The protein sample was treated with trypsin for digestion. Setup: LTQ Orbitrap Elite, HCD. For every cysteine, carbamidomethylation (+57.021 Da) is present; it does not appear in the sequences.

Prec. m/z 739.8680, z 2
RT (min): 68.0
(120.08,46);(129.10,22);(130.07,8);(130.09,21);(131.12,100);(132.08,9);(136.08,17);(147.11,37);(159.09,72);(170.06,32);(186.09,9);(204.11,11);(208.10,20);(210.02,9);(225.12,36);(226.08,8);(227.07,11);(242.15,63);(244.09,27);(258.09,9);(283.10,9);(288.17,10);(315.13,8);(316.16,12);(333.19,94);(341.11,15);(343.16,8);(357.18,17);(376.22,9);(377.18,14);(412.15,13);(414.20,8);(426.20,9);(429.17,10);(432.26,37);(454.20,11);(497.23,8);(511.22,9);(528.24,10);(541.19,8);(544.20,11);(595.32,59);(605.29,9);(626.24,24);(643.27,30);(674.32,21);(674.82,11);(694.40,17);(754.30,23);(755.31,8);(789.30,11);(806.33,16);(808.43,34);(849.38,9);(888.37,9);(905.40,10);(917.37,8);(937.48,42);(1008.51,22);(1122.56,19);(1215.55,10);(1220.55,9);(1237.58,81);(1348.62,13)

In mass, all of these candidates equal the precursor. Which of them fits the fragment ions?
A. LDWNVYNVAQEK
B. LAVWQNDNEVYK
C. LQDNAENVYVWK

Answer: C, LQDNAENVYVWK. Looking at matched b and y ions, we get 1 for A, 1 for B and 11 for C.

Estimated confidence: secure, 99%
What each peak is: 147.11 is y1+ +K | 333.19 is y2+ +W | 432.26 is y3+ +V | 595.32 is y4+ +Y | 808.43 is y6+ +NV | 937.48 is y7+ +E | 1008.51 is y8+ +A | 1122.56 is y9+ +N | 1237.58 is y10+ +D | 242.15 is b2+ +LQ | 357.18 is b3+ +D | 129.10 is y1-H2O+ | 130.09 is y1-NH3+ | 316.16 is y2-NH3+ | 1220.55 is y10-NH3+ | 1348.62 is y11-NH3+ | 674.32 is y11-H2O++ | 674.82 is y11-NH3++ | 225.12 is b2-NH3+ | 454.20 is b4-NH3+ | 186.09 is int. NA | 244.09 is int. QD | 343.16 is int. ENV | 377.18 is int. NVY | 414.20 is int. AENV | 429.17 is int. QDNA | 136.08 is imm. Y | 159.09 is imm. W